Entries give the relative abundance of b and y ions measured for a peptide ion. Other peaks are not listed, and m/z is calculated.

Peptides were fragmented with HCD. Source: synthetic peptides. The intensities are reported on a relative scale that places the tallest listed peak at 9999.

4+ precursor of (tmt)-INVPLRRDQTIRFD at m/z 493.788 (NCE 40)
134.045(400) y1
281.113(500) y2
343.254(3401) b1
360.240(300) b7^3+
398.582(1999) b8^3+
437.214(500) y3
441.268(300) b9^3+
457.297(9999) b2
461.805(100) b6^2+
472.928(200) y11^3+
474.951(500) b10^3+
505.951(200) y12^3+
512.646(700) b11^3+
525.770(200) y8^2+
543.966(400) y13^3+
550.298(700) y4
556.366(1400) b3
564.679(100) b12^3+
597.369(500) b8^2+
651.346(700) y5
708.889(200) y11^2+
758.423(200) y12^2+
768.465(200) b11^2+
779.405(1200) y6
894.432(300) y7

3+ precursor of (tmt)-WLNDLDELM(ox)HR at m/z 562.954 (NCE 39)
156.593(300) y2^2+
175.119(3401) y1
230.110(200) y3^2+
286.652(500) y4^2+
312.178(2500) y2
351.174(200) y5^2+
408.687(500) y6^2+
416.250(5097) b1
459.213(1800) y3
465.229(300) y7^2+
529.334(4499) b2
572.297(1400) y4
643.377(2900) b3
701.340(1200) y5
758.403(9999) b4
816.367(1899) y6
871.488(300) b5
929.451(100) y7
986.514(1000) b6
1115.557(400) b7

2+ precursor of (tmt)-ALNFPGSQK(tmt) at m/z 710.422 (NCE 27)
301.207(2600) b1
376.276(1800) y1
414.291(2600) b2
446.758(400) y6^2+
504.334(500) y2
528.334(3899) b3
591.366(500) y3
648.388(1100) y4
675.403(6899) b4
745.441(9999) y5
829.477(300) b6
892.509(2199) y6
1006.552(1999) y7
1044.568(400) b8
1119.636(1400) y8

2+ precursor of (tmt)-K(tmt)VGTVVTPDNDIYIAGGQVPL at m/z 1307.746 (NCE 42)
229.155(4499) y2
328.223(200) y3
587.428(4499) b1
686.497(1700) b2
735.440(700) b10^2+
743.518(1000) b3
792.953(9999) b11^2+
844.566(3000) b4
849.496(1300) b12^2+
931.027(300) b13^2+
943.634(3798) b5
1042.703(3701) b6
1143.750(3200) b7
1355.830(300) b9
1584.900(400) b11

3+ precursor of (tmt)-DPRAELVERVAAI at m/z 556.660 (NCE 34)
203.139(100) y2
345.197(8100) b1
662.391(9999) y12^2+
757.457(100) y7
870.541(100) y8
1070.620(100) y10

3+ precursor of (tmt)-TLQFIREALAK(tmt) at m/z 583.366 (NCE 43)
331.218(3501) b1
376.276(4699) y1
444.302(4299) b2
447.313(6098) y2
458.793(400) y6^2+
494.811(1200) b6^2+
515.335(200) y7^2+
559.332(900) b7^2+
560.397(3000) y3
572.361(9999) b3
588.869(400) y8^2+
594.851(900) b8^2+
631.434(3100) y4
651.393(700) b9^2+
652.898(600) y9^2+
686.911(600) b10^2+
709.440(700) y10^2+
719.429(6699) b4
760.477(3501) y5
832.513(1600) b5
916.578(200) y6
1117.657(400) b7
1176.730(200) y8
1188.694(400) b8
1301.778(200) b9
1372.815(200) b10

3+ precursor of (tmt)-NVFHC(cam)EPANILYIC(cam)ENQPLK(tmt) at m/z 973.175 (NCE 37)
344.213(600) b1
364.208(700) b4^2+
376.276(4299) y1
443.282(1300) b2
444.223(1200) b5^2+
489.360(1000) y2
508.745(4399) b6^2+
557.271(1700) b7^2+
586.413(9701) y3
590.350(2400) b3
592.790(2700) b8^2+
649.811(9999) b9^2+
706.353(6801) b10^2+
714.471(700) y4
727.409(2300) b4
762.895(2199) b11^2+
828.514(1100) y5
844.427(300) b12^2+
887.440(1000) b5
957.557(700) y6
1016.482(2900) b6
1117.587(1400) y7
1184.572(200) b8
1230.671(600) y8
1298.615(400) b9
1393.735(400) y9
1411.699(200) b10
1506.819(100) y10

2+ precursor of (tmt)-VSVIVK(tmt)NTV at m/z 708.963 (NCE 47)
329.239(5297) b1
416.271(9999) b2
515.339(9999) b3
542.878(300) b6^2+
599.900(200) b7^2+
628.423(6601) b4
690.435(2400) y4
727.492(1700) b5
789.503(1000) y5
902.587(500) y6
1088.688(300) y8

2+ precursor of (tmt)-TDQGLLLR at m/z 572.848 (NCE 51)
175.119(9198) y1
288.203(1100) y2
331.218(1800) b1
401.287(500) y3
446.245(8100) b2
514.371(200) y4
571.393(600) y5
574.303(4599) b3
631.325(9999) b4
699.451(1600) y6
744.409(1200) b5
814.478(200) y7
857.493(100) b6

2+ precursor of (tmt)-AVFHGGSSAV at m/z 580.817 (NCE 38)
118.086(800) y1
189.123(500) y2
301.207(1400) b1
371.216(7001) b5^2+
399.727(8398) b6^2+
400.276(3899) b2
443.243(4399) b7^2+
486.759(1899) b8^2+
522.277(1400) b9^2+
547.344(9999) b3
614.289(800) y7
684.403(2700) b4
741.424(700) b5

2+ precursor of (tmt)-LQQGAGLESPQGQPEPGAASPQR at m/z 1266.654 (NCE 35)
175.119(1000) y1
343.254(3501) b1
400.230(1899) y3
471.313(3999) b2
487.262(1200) y4
558.299(800) y5
599.371(2900) b3
629.337(500) y6
656.393(2099) b4
686.358(400) y7
727.430(2700) b5
783.411(9999) y8
784.451(3601) b6
897.536(2500) b7
912.453(400) y9
967.472(100) y20^2+
1009.506(7402) y10
1026.578(5097) b8
1113.610(4499) b9
1137.565(500) y11
1194.586(2099) y12
1210.663(200) b10
1322.645(400) y13
1338.721(1100) b11
1395.743(900) b12
1419.698(4899) y14
1506.729(4199) y15
1523.802(3100) b13
1635.772(1600) y16
1748.856(600) y17
1749.897(1800) b15
1805.878(1600) y18
1876.915(500) y19
1933.936(1400) y20
1975.008(100) b18

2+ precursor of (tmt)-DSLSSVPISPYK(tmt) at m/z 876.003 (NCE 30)
345.197(2400) b1
376.276(2700) y1
432.229(1500) b2
467.284(100) y6^2+
539.339(300) y2
545.313(1899) b3
632.345(1500) b4
636.392(5400) y3
719.377(4499) b5
723.424(3798) y4
818.446(7201) b6
836.508(400) y5
915.498(500) b7
933.561(9999) y6
1028.583(1100) b8
1032.629(600) y7
1115.615(900) b9
1119.661(500) y8
1206.693(700) y9
1319.777(100) y10
1375.731(200) b11
1406.809(300) y11